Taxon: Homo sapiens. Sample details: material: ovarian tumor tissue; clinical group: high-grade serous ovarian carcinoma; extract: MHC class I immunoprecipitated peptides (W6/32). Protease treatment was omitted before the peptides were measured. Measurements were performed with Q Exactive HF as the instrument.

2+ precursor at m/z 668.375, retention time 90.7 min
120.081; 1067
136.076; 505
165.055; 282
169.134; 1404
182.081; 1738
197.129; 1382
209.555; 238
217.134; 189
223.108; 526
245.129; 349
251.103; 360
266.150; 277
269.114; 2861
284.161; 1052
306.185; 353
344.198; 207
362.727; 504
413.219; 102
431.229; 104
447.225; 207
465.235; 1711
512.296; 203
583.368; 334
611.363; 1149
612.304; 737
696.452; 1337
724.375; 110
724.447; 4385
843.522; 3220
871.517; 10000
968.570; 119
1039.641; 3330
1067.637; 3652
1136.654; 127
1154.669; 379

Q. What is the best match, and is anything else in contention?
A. RLNQVIFPVSY
Confidence: near certain, 99%

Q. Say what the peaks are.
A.
182.081 y1
269.114 y2
465.235 y4
612.304 y5
512.296 b4
611.363 b5
306.185 b5++
724.447 b6
362.727 b6++
871.517 b7
968.570 b8
1067.637 b9
1154.669 b10
251.103 y2-H2O
447.225 y4-H2O
1136.654 b10-H2O
583.368 a5
696.452 a6
843.522 a7
1039.641 a9
169.134 int PV-CO
197.129 int PV
217.134 int FP-CO
245.129 int FP
266.150 int PVS-H2O
284.161 int PVS
344.198 int FPV
431.229 int FPVS
120.081 F immonium
136.076 Y immonium

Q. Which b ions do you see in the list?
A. b4, b5, b6, b7, b8, b9 and b10.

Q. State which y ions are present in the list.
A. y1, y2, y4 and y5.